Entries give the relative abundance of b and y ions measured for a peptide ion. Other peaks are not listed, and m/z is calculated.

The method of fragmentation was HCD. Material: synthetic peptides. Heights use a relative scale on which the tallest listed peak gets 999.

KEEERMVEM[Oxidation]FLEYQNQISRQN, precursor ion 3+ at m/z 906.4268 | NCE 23
133.061 179 y1
261.119 205 y2
387.187 51 b3
417.220 307 y3
430.223 51 y7++
451.724 51 b7++
494.252 77 y8++
504.252 922 y4
516.245 102 b8++
575.784 154 y9++
589.763 179 b9++
617.337 461 y5
663.297 435 b10++
719.839 640 b11++
745.395 333 y6
784.360 999 b12++
859.438 794 y7
865.892 359 b13++
902.440 154 b7
929.921 461 b14++
986.943 230 b15++
1031.483 77 b8
1050.972 230 b16++
1107.514 230 b17++
1150.560 359 y9
1151.030 102 b18++
1229.080 128 b19++
1279.603 230 y10

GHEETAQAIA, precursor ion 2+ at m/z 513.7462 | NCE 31
195.088 30 b2
203.139 190 y2
274.176 10 y3
313.132 90 b6++
324.130 40 b3
377.162 340 b7++
412.680 230 b8++
453.173 40 b4
554.221 70 b5
625.258 220 b6
753.316 460 b7
824.353 999 b8
937.437 10 b9

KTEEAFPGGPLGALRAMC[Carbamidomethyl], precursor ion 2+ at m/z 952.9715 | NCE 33
179.048 40 y1
230.150 20 b2
359.193 20 b3
488.235 30 b4
537.227 20 y4
559.272 80 b5
600.305 40 y12++
650.311 20 y5
706.341 130 b6
721.348 20 y6
778.370 50 y7
863.951 10 b17++
988.507 70 y9
1045.528 60 y10
1102.550 100 y11
1199.602 999 y12
1346.671 170 y13
1417.708 70 y14
1546.750 40 y15
1675.793 30 y16
1776.841 30 y17

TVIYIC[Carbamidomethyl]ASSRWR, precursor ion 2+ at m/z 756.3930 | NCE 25
175.119 827 y1
201.123 999 b2
314.207 952 b3
477.271 843 b4
599.793 312 y9++
656.335 609 y10++
705.869 265 y11++
750.385 406 b6
922.431 562 y7
1035.515 328 y8
1198.579 281 y9
1311.663 297 y10
1337.667 515 b11

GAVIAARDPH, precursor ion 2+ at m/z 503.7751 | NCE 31
129.066 10 b2
156.077 240 y1
228.134 210 b3
253.130 759 y2
341.218 30 b4
390.212 50 y7++
412.255 10 b5
439.746 40 y8++
524.258 20 y4
595.295 100 y5
639.394 20 b7
666.332 320 y6
754.421 999 b8
779.416 210 y7
851.473 30 b9
878.484 20 y8

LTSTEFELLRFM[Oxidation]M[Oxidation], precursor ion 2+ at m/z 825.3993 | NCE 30
166.053 200 y1
215.139 529 b2
313.089 370 y2
460.157 390 y3
532.261 100 b5
616.258 999 y4
729.342 709 y5
808.372 80 b7
842.426 619 y6
971.469 649 y7
1118.537 939 y8
1190.642 390 b10
1247.580 420 y9
1337.710 110 b11
1348.628 180 y10
1435.660 280 y11
1536.707 80 y12